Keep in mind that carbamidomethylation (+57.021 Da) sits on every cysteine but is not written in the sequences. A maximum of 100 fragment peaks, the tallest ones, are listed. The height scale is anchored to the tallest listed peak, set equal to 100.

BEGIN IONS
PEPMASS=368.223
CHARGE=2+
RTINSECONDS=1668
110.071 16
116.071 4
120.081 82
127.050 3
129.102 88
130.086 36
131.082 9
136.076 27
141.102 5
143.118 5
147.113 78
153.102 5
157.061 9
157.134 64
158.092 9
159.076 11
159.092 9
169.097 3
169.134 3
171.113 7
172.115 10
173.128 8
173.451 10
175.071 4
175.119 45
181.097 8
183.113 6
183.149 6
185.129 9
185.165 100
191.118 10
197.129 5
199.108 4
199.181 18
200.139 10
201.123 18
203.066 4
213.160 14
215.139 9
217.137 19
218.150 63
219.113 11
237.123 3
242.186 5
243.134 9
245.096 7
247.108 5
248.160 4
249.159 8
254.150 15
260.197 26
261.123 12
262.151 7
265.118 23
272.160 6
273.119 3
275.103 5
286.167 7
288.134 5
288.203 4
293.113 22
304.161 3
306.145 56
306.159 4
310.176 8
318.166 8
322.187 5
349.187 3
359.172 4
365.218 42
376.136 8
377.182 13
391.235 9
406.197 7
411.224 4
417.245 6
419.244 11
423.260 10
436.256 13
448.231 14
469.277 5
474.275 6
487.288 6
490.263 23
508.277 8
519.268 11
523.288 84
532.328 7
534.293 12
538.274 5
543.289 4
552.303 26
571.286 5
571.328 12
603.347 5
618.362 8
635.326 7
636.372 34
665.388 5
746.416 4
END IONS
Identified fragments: 147.11: y1 +K, 218.15: y2 +A, 365.22: y3 +F, 436.26: y4 +A, 523.29: y5 +S, 262.15: y5++, 636.37: y6 +L, 213.16: b2 +VL, 129.10: y1-H2O, 130.09: y1-NH3, 200.14: y2-H2O, 201.12: y2-NH3, 618.36: y6-H2O, 310.18: y6-NH3++, 571.33: b6-H2O, 185.17: a2, 254.15: internal-LSA-H2O, 272.16: internal-LSA, 288.13: internal-SAF-H2O, 306.15: internal-SAF, 377.18: internal-SAFA, 120.08: imm F
Interpretation: VLSAFAK, 99%
PTMs: none
Calculated monoisotopic mass: 734.4327 Da
Share of listed intensity explained: 51%
Bonds covered: 6 of 6
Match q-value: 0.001
From protein: Indolepyruvate oxidoreductase subunit IorA (iorA, A0AA86DXY5)
Residues: 326-332
Taxon: Sulfurospirillum multivorans
Neutral mass: 734.431 Da
Stretches of unproven order: none

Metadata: Species listed for the study: Sulfurospirillum multivorans and Sulfurospirillum cavolei NBRC 109482. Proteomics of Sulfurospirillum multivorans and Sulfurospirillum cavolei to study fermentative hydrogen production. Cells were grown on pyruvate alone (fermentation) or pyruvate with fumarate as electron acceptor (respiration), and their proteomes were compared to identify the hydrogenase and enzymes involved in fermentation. Conditions of this sample: material: cells; extract: crude extract, short SDS gel cleanup. Peptides were produced with trypsin as the protease. Recorded with HCD fragmentation (instrument: Orbitrap Fusion).